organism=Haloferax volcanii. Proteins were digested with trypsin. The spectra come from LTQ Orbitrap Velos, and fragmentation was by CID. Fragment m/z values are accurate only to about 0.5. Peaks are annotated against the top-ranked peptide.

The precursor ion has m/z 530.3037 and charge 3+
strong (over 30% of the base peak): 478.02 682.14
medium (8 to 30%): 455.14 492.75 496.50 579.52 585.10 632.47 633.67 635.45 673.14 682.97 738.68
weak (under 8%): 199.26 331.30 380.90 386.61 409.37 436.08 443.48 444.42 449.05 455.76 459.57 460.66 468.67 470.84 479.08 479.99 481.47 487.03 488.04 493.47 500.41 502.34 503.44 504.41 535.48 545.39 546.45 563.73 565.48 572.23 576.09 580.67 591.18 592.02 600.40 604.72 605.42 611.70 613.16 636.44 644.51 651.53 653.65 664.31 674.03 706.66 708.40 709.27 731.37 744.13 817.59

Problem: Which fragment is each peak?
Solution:
331.30: y3
545.39: y5
632.47: y6
817.59: y8
478.02: y9²⁺
585.10: y11²⁺
682.14: y13²⁺
455.14: y13³⁺
738.68: y14²⁺
492.75: y14³⁺
635.45: b6
673.14: y13-H2O²⁺
199.26: a2
636.44: b6+i

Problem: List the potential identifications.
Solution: IIGHVDHGKSTLVGR - 0.99

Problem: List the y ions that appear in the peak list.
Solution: y3, y5, y6, y8, y9, y11, y13 and y14.

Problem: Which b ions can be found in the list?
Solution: b6.

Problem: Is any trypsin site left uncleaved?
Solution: 1, after K9.